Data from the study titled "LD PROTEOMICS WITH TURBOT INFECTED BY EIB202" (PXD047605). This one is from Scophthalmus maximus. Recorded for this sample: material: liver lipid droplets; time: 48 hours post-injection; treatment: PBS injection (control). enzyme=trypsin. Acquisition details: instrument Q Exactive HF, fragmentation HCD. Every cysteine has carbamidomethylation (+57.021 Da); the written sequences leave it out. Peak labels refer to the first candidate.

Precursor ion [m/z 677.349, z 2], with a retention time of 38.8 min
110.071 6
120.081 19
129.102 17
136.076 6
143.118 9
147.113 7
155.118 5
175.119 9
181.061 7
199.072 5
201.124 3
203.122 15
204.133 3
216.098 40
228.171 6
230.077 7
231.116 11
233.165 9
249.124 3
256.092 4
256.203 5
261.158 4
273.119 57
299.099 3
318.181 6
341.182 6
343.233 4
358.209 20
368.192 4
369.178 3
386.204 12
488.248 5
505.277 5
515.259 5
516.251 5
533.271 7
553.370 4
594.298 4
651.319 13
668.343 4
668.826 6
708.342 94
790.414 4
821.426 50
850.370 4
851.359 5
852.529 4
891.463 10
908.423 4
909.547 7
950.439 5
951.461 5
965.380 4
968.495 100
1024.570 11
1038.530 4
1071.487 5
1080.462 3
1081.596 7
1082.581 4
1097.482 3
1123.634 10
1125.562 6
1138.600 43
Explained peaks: 175.12 is y1+ +R | 594.30 is y5+ | 651.32 is y6+ +G | 708.34 is y7+ +G | 821.43 is y8+ +I | 968.50 is y9+ +F | 1138.60 is y11+ +GI | 216.10 is b2+ +SQ | 273.12 is b3+ +G | 386.20 is b4+ +I | 533.27 is b5+ +F | 951.46 is y9-NH3+ | 199.07 is b2-NH3+ | 256.09 is b3-NH3+ | 368.19 is b4-H2O+ | 369.18 is b4-NH3+ | 515.26 is b5-H2O+ | 358.21 is a4+ | 505.28 is a5+ | 668.34 is precursor-H2O++ | 233.17 is int(IF-CO) | 249.12 is int(TF) | 261.16 is int(IF) | 318.18 is int(GIF) | 120.08 is F immonium
Rank 1: SQGIFIGGGNTFR
Conf.: 0.99
Modified residues: none
Molecular formula: C60H92N18O18
Monoisotopic mass: 1352.6837 Da
Share of listed intensity explained: 68%
Bonds covered: 8 of 12
Order not fixed by the main ion series: S1-Q2, G9-F12